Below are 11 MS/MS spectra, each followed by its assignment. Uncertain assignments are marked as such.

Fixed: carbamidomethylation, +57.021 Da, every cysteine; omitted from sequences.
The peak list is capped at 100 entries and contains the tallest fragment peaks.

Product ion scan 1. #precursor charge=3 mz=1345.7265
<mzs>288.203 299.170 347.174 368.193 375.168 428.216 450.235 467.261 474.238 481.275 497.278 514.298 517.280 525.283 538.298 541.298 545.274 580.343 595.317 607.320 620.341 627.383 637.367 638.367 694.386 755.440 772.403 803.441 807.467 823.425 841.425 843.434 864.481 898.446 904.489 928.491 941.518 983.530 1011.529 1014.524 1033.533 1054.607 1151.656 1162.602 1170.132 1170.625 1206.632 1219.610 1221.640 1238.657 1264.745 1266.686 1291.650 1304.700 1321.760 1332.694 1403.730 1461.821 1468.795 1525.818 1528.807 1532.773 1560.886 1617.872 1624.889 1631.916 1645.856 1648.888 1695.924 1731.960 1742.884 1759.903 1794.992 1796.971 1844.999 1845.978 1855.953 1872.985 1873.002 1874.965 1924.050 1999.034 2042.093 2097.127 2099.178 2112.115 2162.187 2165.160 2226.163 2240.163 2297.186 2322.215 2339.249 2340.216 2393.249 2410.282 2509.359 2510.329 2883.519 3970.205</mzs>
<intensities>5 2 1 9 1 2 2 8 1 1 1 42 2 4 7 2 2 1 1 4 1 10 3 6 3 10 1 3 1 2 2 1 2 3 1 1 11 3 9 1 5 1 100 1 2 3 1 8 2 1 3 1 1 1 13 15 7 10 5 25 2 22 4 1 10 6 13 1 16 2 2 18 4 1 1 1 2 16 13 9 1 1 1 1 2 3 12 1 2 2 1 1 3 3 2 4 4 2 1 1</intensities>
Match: no confident match
Measured neutral mass: 4034.158 Da

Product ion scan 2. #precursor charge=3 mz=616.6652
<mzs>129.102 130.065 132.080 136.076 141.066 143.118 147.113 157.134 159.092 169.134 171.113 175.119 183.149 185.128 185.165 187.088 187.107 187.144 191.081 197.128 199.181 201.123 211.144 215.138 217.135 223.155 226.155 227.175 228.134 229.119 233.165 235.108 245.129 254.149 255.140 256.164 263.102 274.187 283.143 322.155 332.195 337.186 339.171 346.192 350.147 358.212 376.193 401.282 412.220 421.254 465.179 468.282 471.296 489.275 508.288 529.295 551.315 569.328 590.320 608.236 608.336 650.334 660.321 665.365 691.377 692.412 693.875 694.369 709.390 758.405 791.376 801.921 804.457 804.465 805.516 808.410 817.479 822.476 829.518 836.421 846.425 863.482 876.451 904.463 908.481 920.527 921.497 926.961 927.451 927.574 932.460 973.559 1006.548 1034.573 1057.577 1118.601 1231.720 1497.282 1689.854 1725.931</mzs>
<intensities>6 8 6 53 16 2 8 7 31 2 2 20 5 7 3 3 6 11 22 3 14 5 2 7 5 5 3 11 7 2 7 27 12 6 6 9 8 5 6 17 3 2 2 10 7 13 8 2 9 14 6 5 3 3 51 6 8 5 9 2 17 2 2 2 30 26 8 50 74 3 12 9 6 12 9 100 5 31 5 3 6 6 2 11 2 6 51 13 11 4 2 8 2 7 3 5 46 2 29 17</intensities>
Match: unidentified
Measured neutral mass: 1846.974 Da

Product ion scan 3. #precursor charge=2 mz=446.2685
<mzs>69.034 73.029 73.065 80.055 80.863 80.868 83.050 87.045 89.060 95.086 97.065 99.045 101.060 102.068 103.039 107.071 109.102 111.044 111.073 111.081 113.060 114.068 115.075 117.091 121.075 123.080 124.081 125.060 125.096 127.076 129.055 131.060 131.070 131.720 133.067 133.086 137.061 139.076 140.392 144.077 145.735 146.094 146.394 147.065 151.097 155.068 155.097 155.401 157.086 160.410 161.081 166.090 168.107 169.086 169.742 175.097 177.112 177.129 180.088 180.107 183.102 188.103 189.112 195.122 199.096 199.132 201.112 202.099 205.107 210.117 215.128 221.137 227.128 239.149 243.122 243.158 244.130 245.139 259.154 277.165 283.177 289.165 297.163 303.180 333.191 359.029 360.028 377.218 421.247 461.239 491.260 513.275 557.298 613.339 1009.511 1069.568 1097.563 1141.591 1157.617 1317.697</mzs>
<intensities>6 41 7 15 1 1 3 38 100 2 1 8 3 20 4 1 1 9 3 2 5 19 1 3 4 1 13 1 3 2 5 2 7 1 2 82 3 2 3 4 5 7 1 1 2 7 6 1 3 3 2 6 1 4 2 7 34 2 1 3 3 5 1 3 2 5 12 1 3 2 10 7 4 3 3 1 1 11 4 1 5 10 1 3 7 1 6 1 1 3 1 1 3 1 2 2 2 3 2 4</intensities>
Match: no confident match
Measured neutral mass: 890.522 Da

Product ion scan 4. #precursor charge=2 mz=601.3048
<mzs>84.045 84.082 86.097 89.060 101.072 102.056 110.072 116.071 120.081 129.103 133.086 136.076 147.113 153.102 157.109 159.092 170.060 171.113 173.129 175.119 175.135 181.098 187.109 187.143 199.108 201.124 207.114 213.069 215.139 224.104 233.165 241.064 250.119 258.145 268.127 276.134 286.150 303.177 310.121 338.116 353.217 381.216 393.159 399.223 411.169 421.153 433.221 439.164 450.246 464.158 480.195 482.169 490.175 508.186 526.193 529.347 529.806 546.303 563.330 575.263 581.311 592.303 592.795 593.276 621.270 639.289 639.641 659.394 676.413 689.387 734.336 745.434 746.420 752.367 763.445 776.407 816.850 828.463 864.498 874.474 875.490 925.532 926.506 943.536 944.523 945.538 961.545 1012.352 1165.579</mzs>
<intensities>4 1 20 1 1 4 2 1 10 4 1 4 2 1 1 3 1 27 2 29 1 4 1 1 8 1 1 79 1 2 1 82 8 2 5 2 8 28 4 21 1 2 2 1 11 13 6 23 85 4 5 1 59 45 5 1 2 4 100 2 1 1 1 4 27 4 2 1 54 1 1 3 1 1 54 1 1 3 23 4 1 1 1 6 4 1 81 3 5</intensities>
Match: no confident match
Measured neutral mass: 1200.595 Da

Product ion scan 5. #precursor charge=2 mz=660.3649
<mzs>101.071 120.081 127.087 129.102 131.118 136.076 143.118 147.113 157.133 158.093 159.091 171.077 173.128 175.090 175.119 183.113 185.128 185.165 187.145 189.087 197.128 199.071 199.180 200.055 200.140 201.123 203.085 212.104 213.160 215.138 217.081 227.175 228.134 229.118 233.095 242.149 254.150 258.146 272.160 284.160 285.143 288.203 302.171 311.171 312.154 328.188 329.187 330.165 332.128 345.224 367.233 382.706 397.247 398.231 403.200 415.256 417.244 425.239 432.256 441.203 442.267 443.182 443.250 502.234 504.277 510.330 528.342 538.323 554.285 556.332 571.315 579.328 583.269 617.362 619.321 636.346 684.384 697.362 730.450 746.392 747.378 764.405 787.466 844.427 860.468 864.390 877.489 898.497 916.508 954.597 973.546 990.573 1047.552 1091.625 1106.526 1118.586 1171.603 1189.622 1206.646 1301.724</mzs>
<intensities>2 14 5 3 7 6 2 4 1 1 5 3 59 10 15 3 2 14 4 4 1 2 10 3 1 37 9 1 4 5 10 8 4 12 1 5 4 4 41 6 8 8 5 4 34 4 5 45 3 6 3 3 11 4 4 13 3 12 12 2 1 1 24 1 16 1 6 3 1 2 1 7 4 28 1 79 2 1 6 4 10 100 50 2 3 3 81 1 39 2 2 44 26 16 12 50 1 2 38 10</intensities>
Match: ILESLSYPELR (75%)
Measured neutral mass: 1318.715 Da
Fragment annotation: immonium Y 136.076 | y1-NH3 158.093 | y1 175.119 | a2 199.180 | b2 227.175 | y2 288.203 | int. LES-H2O 312.154 | int. LES 330.165 | y6++ 382.706 | a4 415.256 | y3 417.244 | b4-H2O 425.239 | b4 443.250 | a5 528.342 | b5-H2O 538.323 | b5 556.332 | y6-H2O 746.392 | y6-NH3 747.378 | y6 764.405 | y7-NH3 860.468 | y7 877.489 | y10-NH3 1189.622 | y10 1206.646

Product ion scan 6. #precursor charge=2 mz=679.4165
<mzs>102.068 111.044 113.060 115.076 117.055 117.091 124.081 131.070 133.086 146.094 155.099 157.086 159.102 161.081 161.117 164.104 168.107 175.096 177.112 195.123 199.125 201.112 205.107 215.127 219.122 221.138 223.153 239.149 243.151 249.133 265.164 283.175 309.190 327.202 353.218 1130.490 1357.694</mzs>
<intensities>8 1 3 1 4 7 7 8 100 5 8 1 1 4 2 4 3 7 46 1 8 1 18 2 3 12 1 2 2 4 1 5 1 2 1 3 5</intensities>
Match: no peptide assigned
Measured neutral mass: 1356.818 Da

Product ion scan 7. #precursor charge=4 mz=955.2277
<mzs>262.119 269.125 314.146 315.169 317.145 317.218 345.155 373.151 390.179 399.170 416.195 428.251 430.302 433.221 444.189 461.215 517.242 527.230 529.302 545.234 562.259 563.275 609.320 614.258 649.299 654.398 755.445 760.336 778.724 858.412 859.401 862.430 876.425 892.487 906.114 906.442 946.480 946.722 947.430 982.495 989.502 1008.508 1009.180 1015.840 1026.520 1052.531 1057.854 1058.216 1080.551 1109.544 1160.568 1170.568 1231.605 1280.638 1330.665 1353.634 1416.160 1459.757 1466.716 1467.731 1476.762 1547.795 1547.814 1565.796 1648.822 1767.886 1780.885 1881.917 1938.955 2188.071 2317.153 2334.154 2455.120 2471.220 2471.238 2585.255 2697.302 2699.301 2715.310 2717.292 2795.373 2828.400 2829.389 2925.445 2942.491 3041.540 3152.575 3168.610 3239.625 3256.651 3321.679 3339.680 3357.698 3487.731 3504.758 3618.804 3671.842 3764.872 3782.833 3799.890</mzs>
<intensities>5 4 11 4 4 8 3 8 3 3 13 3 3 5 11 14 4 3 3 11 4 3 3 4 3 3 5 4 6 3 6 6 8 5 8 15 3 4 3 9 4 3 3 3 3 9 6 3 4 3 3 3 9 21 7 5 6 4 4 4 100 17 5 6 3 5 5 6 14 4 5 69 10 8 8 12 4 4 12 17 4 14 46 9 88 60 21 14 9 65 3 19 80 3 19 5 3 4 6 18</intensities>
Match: GAANFTSQVIIMNHPGQIGNGYAPVLDCHTSHIAVK (99%)
Measured neutral mass: 3816.882 Da
Fragment annotation: int. NF 262.119 | b4 314.146 | int. TSQ 317.145 | y3 317.218 | int. SQVI 428.251 | y4 430.302 | a5 433.221 | b5-NH3 444.189 | b5 461.215 | b6-NH3 545.234 | b6 562.259 | b7 649.299 | y6 654.398 | y7 755.445 | b8-NH3 760.336 | y22+++ 778.724 | b9-H2O 858.412 | b9-NH3 859.401 | y24+++ 862.430 | b9 876.425 | y8 892.487 | y25+++ 906.114 | y25+++ M+1 906.442 | b10 989.502 | y19++ 1026.520 | y9 1052.531 | y11 1280.638 | b13-NH3 1330.665 | y13-NH3 1459.757 | b14-H2O 1466.716 | b14-NH3 1467.731 | y13 1476.762 | y14 1547.795 | y16 1767.886 | y17 1881.917 | y18 1938.955 | y22-NH3 2317.153 | y22 2334.154 | y23 2471.220 | y24 2585.255 | y25-NH3 2699.301 | y26 2829.389 | y27-NH3 2925.445 | y27 2942.491 | y28 3041.540 | y29-NH3 3152.575 | y30-NH3 3239.625 | y30 3256.651 | y31-H2O 3339.680 | y31 3357.698 | y32-NH3 3487.731 | y32 3504.758 | y33 3618.804 | b35 3671.842

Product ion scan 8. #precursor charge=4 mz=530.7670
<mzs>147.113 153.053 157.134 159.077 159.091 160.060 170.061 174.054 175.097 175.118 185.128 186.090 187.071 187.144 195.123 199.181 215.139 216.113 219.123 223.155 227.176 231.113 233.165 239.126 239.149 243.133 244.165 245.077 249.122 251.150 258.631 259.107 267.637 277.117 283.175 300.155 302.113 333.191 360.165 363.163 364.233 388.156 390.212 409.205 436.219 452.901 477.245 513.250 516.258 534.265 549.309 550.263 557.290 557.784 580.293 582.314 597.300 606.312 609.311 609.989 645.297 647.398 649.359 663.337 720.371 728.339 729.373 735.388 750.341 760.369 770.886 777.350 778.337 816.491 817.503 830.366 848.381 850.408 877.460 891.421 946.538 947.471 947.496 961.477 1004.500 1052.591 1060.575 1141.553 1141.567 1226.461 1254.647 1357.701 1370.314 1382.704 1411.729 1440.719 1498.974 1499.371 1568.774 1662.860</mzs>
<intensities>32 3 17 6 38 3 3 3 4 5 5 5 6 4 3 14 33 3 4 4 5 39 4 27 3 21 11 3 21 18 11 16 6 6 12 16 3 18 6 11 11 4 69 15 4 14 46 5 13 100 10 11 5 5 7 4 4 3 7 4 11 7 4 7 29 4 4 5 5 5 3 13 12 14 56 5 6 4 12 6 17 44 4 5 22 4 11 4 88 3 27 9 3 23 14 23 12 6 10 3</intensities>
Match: EFEDKFLLHLAGGEGSGWK (99%)
Measured neutral mass: 2119.039 Da
Fragment annotation: y1 147.113 | int. LA-CO 157.134 | int. GE-CO 159.077 | immonium W 159.091 | int. LA 185.128 | int. GE 187.071 | int. LL-CO 199.181 | int. LH-CO 223.155 | int. LL 227.176 | y4++ 239.126 | int. ED 245.077 | a2 249.122 | int. LH 251.150 | y5-H2O++ 258.631 | b2-H2O 259.107 | y5++ 267.637 | b2 277.117 | y2 333.191 | int. LLH 364.233 | y3 390.212 | y4 477.245 | y5-H2O 516.258 | y5 534.265 | b9++ 580.293 | y12-H2O++ 597.300 | y12++ 606.312 | y6-H2O 645.297 | b13-H2O++ 720.371 | b13++ 729.373 | y8 777.350 | b6-H2O 778.337 | y9 848.381 | b7-H2O 891.421 | y10 961.477 | b8-H2O 1004.500 | b9-H2O 1141.567 | b10-H2O 1254.647 | b12-H2O 1382.704 | b13-NH3 1440.719 | b14-H2O 1568.774

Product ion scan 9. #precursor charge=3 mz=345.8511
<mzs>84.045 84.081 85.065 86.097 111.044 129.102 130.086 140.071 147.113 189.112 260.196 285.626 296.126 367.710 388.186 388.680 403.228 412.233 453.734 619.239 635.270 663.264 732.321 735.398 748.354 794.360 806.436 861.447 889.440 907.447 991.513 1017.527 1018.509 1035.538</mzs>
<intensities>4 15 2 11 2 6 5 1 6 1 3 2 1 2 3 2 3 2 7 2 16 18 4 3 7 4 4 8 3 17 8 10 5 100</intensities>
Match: KIEEM(+15.99)ELK (98%)
Measured neutral mass: 1034.531 Da
Fragment annotation: immonium E-H2O 84.045 | immonium K-NH3 84.081 | immonium L/I 86.097 | y1-H2O 129.102 | y1-NH3 130.086 | y1 147.113 | y2 260.196 | b6++ 388.680 | y6 794.360 | b7 889.440 | y7 907.447 | precursor 1035.538

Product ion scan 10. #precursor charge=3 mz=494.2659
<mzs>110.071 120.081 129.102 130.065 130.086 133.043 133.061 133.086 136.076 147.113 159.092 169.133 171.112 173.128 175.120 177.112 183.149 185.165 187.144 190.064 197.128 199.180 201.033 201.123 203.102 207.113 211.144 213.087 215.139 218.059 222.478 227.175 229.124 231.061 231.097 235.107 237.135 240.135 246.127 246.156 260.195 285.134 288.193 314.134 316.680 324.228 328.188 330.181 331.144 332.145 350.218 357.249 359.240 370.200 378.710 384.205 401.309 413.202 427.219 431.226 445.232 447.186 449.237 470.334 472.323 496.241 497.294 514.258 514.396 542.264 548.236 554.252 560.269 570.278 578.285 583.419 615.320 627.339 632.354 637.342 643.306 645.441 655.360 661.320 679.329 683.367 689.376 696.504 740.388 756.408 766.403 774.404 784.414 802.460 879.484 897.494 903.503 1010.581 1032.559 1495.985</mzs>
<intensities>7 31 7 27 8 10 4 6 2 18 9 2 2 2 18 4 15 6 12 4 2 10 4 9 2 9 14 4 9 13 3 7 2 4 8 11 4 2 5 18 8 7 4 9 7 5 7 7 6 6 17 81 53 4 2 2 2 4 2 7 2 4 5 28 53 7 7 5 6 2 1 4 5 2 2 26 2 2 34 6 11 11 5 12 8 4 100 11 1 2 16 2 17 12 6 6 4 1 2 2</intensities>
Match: FSITETLGCILAR (99%)
Measured neutral mass: 1479.776 Da
Fragment annotation: immonium F 120.081 | immonium C(cam) 133.043 | y1 175.120 | a2 207.113 | b2 235.107 | y2 246.156 | int. TET-H2O 314.134 | y5++ 316.680 | b3-H2O 330.181 | int. LGC 331.144 | int. TET 332.145 | y3 359.240 | b4-H2O 431.226 | b4 449.237 | y4 472.323 | b5-H2O 560.269 | b5 578.285 | y5 632.354 | b6-H2O 661.320 | b6 679.329 | y6 689.376 | b7-H2O 774.404 | y7 802.460 | y8 903.503

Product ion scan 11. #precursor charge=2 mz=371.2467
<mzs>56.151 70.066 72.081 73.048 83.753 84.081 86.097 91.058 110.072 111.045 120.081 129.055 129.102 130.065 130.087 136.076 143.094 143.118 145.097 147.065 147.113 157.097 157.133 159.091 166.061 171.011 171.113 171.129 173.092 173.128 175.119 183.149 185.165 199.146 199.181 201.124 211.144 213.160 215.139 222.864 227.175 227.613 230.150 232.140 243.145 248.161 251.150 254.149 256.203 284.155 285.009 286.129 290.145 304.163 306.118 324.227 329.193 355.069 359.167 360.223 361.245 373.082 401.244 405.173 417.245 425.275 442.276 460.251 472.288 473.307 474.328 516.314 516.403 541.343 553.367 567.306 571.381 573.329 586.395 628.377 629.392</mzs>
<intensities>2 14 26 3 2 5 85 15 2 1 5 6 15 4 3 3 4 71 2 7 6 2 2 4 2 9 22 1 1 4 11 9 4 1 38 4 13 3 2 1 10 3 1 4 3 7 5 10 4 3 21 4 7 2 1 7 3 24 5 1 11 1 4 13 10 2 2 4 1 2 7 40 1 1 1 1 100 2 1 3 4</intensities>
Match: AVPLLTK (80%)
Measured neutral mass: 740.479 Da
Fragment annotation: immonium P 70.066 | immonium V 72.081 | immonium K-NH3 84.081 | immonium L/I 86.097 | y1-H2O 129.102 | y1-NH3 130.087 | a2 143.118 | y1 147.113 | b2 171.113 | int. PL-CO 183.149 | int. LL-CO 199.181 | int. PL 211.144 | int. LT 215.139 | int. LL 227.175 | y2-H2O 230.150 | y2 248.161 | int. PLL 324.227 | y3 361.245 | int. PLLT 425.275 | y4 474.328 | y5-H2O 553.367 | y5 571.381

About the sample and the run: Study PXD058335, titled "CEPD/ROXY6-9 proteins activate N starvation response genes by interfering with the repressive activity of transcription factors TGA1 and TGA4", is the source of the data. Organism(s): Arabidopsis thaliana. The protease used was trypsin. The mass spectrometer used for acquisition was Q Exactive HF. Where isotope peaks gave a fragment's charge, it was converted to its singly charged m/z.